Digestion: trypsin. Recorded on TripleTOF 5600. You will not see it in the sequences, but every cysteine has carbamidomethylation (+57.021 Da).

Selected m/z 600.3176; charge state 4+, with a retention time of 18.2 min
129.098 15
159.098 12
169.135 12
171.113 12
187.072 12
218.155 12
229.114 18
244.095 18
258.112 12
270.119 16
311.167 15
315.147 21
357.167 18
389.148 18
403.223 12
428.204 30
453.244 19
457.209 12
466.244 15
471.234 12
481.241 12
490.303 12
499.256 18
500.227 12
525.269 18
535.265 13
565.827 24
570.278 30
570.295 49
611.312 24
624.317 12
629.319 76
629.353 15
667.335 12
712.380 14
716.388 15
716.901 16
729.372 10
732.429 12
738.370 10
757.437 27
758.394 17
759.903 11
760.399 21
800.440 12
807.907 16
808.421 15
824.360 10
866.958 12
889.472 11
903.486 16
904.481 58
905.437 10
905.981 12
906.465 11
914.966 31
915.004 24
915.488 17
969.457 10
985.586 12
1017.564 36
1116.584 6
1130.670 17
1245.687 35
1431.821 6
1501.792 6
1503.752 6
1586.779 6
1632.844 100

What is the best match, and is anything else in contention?
AALGADAPVNSWDLLFKPENAAK
ID confidence: almost certain

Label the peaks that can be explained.
mz,ion
403.223,y4
629.319,y6
904.481,y8
1017.564,y9
1130.670,y10
565.827,y10 2+
1245.687,y11
716.388,y12 2+
759.903,y13 2+
1632.844,y14
914.966,y16 2+
499.256,b6
570.295,b7
667.335,b8
611.312,y6-H2O
1501.792,y13-NH3
807.907,y14-H2O 2+
808.421,y14-NH3 2+
905.981,y16-H2O 2+
906.465,y16-NH3 2+
481.241,b6-H2O
171.113,int(LG)
187.072,int(AD)

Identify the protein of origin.
Putrescine transport system substrate-binding protein (SAMN05444065_11218, A0AB38BWT3), residues 145 to 167 (other genes whose proteins hold it: 5).

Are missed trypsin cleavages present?
No.